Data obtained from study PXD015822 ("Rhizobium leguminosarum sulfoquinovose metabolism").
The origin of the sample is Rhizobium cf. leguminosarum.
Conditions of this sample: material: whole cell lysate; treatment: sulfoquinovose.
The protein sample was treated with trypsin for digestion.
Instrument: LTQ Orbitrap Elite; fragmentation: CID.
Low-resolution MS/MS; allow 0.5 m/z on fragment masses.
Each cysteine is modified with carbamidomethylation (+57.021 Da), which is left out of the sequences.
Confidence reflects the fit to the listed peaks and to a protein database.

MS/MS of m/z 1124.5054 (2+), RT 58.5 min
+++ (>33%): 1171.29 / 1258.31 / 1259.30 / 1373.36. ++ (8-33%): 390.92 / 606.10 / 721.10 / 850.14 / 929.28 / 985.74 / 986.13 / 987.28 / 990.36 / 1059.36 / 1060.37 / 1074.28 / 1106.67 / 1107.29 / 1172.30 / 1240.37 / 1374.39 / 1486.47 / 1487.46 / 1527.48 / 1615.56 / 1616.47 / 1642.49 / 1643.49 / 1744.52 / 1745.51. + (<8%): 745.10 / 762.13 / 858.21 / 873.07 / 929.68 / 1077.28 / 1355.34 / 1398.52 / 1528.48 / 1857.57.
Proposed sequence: NYLLEELDSPSHEDSSEAGR
P(correct): 0.99
Runners-up: -
Mods: none; Elemental formula: C93H142N26O39; Monoisotopic mass: 2246.9927 Da; Precursor mass error: +1.6 ppm; Explained intensity: 90%; Bond coverage: 12 of 19; Measured neutral mass: 2246.996 Da; Order not fixed by the main ion series: N1-Y2, S11-H12, S15-R20
Peak identities:
mz,ion
606.10,y6
721.10,y7
850.14,y8
1074.28,y10
1171.29,y11
1258.31,y12
1373.36,y13
1486.47,y14
1615.56,y15
1744.52,y16
873.07,y16^2+
1857.57,y17
929.28,y17^2+
986.13,y18^2+
390.92,b3
762.13,b6
990.36,b8
1077.28,b9
1398.52,b12
1527.48,b13
1642.49,b14
1240.37,y12-H2O
1355.34,y13-H2O
745.10,b6-NH3
858.21,b7-NH3
1059.36,b9-H2O
1060.37,b9-NH3
1172.30,y11 13C
1259.30,y12 13C
1374.39,y13 13C
1487.46,y14 13C
1528.48,b13 13C
1616.47,y15 13C
1643.49,b14 13C
1745.51,y16 13C